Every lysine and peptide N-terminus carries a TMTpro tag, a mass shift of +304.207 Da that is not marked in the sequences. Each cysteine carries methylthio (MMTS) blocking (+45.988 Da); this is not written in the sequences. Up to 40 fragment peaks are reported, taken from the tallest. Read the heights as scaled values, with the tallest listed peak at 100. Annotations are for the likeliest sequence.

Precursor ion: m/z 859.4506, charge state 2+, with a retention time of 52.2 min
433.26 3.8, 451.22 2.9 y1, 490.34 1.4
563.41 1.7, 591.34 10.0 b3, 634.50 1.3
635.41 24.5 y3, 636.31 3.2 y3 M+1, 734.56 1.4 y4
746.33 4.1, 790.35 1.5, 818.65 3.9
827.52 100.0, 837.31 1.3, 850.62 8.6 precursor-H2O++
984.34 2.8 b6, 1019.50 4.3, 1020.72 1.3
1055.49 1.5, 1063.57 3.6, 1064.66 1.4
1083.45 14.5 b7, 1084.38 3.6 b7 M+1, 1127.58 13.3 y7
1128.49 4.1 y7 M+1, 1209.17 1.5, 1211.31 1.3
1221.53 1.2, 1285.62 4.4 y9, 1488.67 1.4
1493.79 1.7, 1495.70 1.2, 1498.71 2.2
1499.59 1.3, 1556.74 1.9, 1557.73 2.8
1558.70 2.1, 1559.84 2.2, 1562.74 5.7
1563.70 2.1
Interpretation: QGTPM[Oxidation]CVPSK, 99%
Elemental formula: C60[13C]14H126N14[15N]4O21S3 | Calculated mass: 1716.8858 Da | Explained intensity: 37% | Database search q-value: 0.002 | Protein's organism: Homo sapiens | Precursor neutral mass: 1716.887 Da | Order not fixed by the main ion series: G2-T3, P4-C6, P8-S9

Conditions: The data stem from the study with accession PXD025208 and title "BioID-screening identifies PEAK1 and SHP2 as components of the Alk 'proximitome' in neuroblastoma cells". This one is from Homo sapiens. The peptides come from proteins digested with trypsin. The mass spectrometer used was Orbitrap Fusion Lumos, with CID as the fragmentation method. Fragment m/z values are accurate only to about 0.5.